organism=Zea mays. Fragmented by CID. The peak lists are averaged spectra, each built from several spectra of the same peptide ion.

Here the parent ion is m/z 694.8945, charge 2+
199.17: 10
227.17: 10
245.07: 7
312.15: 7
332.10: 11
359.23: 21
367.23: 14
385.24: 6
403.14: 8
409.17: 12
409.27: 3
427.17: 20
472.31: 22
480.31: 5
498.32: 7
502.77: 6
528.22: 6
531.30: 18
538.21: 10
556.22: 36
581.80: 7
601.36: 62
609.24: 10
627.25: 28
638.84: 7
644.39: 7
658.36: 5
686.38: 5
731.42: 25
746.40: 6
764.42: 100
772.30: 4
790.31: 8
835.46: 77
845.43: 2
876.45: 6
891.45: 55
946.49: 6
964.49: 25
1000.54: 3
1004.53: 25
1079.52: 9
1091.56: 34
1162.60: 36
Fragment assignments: 531.30 y_5; 644.39 y_6 +L; 731.42 y_7 +S; 891.45 y_8 +C[Carbamidomethyl]; 1004.53 y_9 +L; 502.77 y_9++; 1091.56 y_10 +S; 1162.60 y_11 +A; 581.80 y_11++; 227.17 b_2 +LL; 385.24 b_4 +AS; 498.32 b_5 +L; 658.36 b_6 +C[Carbamidomethyl]; 367.23 b_4-H2O; 480.31 b_5-H2O; 199.17 a_2; 686.38 precursor-NH3++
Interpretation: LLASLC[Carbamidomethyl]SLGVLDK (near certain, 99%)
Mods: carbamidomethylation on C6
Molecular formula: C61H109N15O19S
Calculated monoisotopic mass: 1387.7745 Da